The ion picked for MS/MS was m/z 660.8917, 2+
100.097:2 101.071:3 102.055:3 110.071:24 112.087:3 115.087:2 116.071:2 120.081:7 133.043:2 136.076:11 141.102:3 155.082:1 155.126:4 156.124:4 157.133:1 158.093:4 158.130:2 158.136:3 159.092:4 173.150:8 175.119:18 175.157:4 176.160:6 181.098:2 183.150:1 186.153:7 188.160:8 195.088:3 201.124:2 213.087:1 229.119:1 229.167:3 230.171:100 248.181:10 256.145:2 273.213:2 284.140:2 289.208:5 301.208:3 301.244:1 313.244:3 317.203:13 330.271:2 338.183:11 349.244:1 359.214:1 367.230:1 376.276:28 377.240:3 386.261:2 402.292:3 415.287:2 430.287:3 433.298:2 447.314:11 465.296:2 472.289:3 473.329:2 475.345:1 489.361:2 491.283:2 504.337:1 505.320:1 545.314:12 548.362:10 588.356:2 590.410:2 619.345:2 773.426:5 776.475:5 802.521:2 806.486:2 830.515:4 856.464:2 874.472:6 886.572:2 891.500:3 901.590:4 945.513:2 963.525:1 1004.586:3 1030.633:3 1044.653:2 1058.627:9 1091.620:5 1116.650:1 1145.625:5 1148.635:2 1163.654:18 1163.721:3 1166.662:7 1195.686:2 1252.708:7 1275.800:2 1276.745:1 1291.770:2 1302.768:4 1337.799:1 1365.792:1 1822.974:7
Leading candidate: (tmt)-SLDIDTAK(tmt) 0.99
PTMs: a TMT 6/10/11-plex tag on the N-terminus and a TMT 6/10/11-plex tag on K8
Intensity explained: 40%
Bonds covered: 6 of 7
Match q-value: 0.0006
Protein match: DCN1-like protein 5 (DCUN1D5, Q9BTE7)
Peak assignments:
| m/z | ion |
|---|---|
| 230.171 | whole tag |
| 289.208 | a_1 |
| 317.203 | b_1 |
| 376.276 | y_1 |
| 402.292 | a_2 |
| 430.287 | b_2 |
| 447.314 | y_2 |
| 545.314 | b_3 |
| 548.362 | y_3 |
| 773.426 | b_5 |
| 776.475 | y_5 |
| 856.464 | b_6-H2O |
| 874.472 | b_6 |
| 891.500 | y_6 |
| 945.513 | b_7 |
| 1004.586 | y_7 |

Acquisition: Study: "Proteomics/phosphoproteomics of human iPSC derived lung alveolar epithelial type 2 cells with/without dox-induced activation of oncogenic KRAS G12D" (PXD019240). Species sampled: Homo sapiens. Conditions of this sample: strain: iPSC line with NKX2-1 GFP and SFTPC tdTomato reporters; material: iPSC-derived alveolar epithelial type 2 cells; genotype: doxycycline-inducible KRAS G12D in AAVS1; extract: whole proteome; tmt mix: doxycycline vs vehicle. The proteins were cleaved with trypsin. For these measurements the instrument was Q Exactive HF-X. These are deconvoluted peaks, so an ion of higher charge, the precursor included, can appear at its 1+ m/z.